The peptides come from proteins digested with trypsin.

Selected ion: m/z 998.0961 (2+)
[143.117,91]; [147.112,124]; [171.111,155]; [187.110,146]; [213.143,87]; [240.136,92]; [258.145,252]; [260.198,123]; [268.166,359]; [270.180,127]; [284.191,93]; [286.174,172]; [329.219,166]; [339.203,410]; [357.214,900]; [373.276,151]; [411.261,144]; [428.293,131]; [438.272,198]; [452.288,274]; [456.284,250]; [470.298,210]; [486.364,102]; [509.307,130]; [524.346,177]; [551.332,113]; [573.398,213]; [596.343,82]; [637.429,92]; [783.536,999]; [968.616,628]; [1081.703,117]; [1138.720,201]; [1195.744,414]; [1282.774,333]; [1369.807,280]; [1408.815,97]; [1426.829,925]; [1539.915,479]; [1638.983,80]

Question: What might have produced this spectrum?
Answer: VSVAVLGSSGGIGQPLSLLLK
Posterior probability: 0.99

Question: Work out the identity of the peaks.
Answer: 147.112 y1 +K; 260.198 y2 +L; 486.364 y4 +LL; 573.398 y5 +S; 783.536 y7 +PL; 968.616 y9 +GQ; 1081.703 y10 +I; 1138.720 y11 +G; 1195.744 y12 +G; 1282.774 y13 +S; 1369.807 y14 +S; 1426.829 y15 +G; 1539.915 y16 +L; 1638.983 y17 +V; 187.110 b2 +VS; 286.174 b3 +V; 357.214 b4 +A; 456.284 b5 +V; 1408.815 y15-H2O; 268.166 b3-H2O; 339.203 b4-H2O; 438.272 b5-H2O; 329.219 a4; 143.117 internal-VA-CO; 171.111 internal-VA; 240.136 internal-SVA-H2O; 258.145 internal-SVA; 270.180 internal-VAV; 411.261 internal-PLSL; 524.346 internal-PLSLL; 637.429 internal-PLSLLL

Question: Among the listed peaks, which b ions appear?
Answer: b2, b3, b4 and b5.

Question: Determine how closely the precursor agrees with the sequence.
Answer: The error is 0.0 ppm relative to the theoretical m/z of 998.0961.

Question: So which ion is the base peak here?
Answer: Peak m/z 783.536 -> y7: the last 7 residues (PLSLLLK), charge 1+.